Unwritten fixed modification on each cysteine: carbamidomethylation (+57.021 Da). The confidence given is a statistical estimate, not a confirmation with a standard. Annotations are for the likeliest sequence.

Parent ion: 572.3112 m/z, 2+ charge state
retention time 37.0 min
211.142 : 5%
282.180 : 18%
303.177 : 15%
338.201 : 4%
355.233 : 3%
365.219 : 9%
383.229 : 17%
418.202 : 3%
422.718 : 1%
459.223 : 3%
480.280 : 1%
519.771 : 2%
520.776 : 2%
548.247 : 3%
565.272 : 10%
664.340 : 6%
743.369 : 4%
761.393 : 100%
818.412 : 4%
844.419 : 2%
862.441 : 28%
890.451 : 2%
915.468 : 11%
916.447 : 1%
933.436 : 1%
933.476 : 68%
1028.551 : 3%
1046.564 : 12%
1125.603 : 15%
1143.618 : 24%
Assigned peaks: b_2 211.142; y_2 303.177; y_7-18 818.412; y_8-18 915.468; y_8-17 916.447; y_8 933.476; precursor 1143.618
Putative peptide: LPPTEFGVQR
Match confidence: 60%
Alternatives: none of these - 40%

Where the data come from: Species sampled: Caulobacter vibrioides NA1000. Conditions of this sample: strain: NA1000; material: whole cells. enzyme=trypsin. The instrument used was timsTOF Pro.